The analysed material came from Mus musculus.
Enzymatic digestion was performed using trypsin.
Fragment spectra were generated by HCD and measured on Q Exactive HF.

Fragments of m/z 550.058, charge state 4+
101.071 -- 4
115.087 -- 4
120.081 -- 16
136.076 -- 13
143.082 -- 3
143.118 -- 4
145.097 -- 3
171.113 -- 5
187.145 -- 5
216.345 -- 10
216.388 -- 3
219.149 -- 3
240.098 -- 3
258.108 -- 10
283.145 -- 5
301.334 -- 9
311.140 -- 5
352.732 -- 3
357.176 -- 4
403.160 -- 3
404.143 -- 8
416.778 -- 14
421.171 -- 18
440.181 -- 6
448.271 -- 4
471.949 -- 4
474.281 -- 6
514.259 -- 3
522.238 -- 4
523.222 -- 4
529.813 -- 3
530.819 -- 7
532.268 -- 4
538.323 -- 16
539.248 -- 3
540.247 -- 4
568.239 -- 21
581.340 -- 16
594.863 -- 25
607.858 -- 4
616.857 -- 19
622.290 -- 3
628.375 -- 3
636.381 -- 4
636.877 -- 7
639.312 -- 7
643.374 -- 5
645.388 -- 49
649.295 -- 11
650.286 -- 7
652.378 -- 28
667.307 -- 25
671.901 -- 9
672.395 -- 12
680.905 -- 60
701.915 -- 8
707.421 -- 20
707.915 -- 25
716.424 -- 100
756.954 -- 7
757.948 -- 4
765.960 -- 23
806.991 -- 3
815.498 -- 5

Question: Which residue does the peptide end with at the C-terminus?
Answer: K = lysine.

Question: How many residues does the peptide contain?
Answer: Residues: 18.

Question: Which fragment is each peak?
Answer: {"y(6)^2+": 416.778, "y(8)^2+ +QD": 538.323, "y(9)^2+ +L": 594.863, "y(10)^2+ +T": 645.388, "y(11)^2+ +A": 680.905, "y(12)^2+ +A": 716.424, "y(13)^2+ +V": 765.960, "y(14)^2+ +V": 815.498, "b(2) +QE": 258.108, "b(3) +Y": 421.171, "b(4) +F": 568.239, "b(5) +V": 667.307, "y(8)-NH3^2+": 529.813, "y(10)-H2O^2+": 636.381, "y(10)-NH3^2+": 636.877, "y(11)-H2O^2+": 671.901, "y(11)-NH3^2+": 672.395, "y(12)-H2O^2+": 707.421, "y(12)-NH3^2+": 707.915, "y(13)-H2O^2+": 756.954, "b(2)-H2O": 240.098, "b(3)-H2O": 403.160, "b(3)-NH3": 404.143, "b(5)-H2O": 649.295, "b(5)-NH3": 650.286, "a(1)": 101.071, "a(4)": 540.247, "a(5)": 639.312, "internal-AA-CO": 115.087, "internal-AA": 143.082, "internal-VA-CO": 143.118, "internal-VA": 171.113, "internal-YF-CO": 283.145, "internal-YF": 311.140, "internal-LQD": 357.176, "internal-EYF": 440.181, "internal-EYFV": 539.248, "F immonium": 120.081, "Y immonium": 136.076}

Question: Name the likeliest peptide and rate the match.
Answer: QEYFVVAATLQDIIRRFK, probability 99%

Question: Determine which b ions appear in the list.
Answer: b2, b3, b4 and b5.

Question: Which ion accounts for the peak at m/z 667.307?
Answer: m/z 667.307 is labelled b(5), which refers to the first 5 residues (QEYFV), charge 1+.